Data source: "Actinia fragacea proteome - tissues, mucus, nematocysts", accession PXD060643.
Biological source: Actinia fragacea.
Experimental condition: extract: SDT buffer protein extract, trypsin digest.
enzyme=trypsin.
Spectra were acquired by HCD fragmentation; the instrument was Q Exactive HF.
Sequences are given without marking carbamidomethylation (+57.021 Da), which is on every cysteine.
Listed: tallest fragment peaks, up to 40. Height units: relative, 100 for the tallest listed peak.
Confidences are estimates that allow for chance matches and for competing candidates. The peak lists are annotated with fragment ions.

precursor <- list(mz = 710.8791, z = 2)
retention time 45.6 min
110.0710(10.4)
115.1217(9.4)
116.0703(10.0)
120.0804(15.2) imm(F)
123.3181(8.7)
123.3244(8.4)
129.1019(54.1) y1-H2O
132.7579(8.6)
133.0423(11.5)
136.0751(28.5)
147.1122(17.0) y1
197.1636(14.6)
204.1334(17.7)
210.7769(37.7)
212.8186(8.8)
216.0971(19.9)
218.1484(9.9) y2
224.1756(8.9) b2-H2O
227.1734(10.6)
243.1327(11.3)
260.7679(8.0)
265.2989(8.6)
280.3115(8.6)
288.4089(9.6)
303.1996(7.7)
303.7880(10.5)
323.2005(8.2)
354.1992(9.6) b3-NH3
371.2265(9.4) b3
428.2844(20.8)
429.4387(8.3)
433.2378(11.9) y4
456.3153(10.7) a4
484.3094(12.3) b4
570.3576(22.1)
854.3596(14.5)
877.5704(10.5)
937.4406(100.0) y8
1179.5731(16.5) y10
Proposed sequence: KLEIPMFESQAK (confidence 0.99)
Mods: none | Formula: C64H105N15O19S | Calculated monoisotopic mass: 1419.7432 Da | Mass error: +0.3 ppm | Cleavages seen: 6 of 11 | Measured neutral mass: 1419.744 Da